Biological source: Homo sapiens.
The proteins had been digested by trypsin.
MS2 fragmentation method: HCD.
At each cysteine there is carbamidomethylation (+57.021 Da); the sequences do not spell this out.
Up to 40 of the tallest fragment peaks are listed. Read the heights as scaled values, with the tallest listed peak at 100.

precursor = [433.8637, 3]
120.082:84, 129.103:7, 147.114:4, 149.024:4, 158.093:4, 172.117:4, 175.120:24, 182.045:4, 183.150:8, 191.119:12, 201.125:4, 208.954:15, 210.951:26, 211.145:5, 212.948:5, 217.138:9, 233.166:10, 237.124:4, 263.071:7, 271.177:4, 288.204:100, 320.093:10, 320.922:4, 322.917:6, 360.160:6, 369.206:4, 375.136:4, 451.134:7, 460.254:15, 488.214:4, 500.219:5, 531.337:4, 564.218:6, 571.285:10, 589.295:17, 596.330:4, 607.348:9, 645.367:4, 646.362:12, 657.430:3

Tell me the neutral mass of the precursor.
With 1.00728 as the proton mass, (m/z − 1.00728) × 3 = 1298.569 Da.

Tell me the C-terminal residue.
Arginine (R).

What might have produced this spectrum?
MIDM[Oxidation]GFEGDIR, probability 90%; else M[Oxidation]IDMGFEGDIR, probability 5%
The doubt is over which residue is modified.

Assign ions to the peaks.
175.120 y1, 288.204 y2, 460.254 y4, 589.295 y5, 360.160 b3, 564.218 b5, 158.093 y1-NH3, 271.177 y2-NH3, 571.285 y5-H2O, 500.219 b5-CH4SO, 217.138 a2, 263.071 internal-DM[Oxidation], 320.093 internal-DM[Oxidation]G, 120.082 imm(F)

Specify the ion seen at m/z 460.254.
m/z 460.254 is y4: the last 4 residues (GDIR), charge 1+.

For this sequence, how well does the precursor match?
A theoretical m/z of 433.8618 puts the error at +4.4 ppm.

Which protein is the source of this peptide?
Probable ATP-dependent RNA helicase DDX41 (DDX41, Q9UJV9), residues 349 to 359.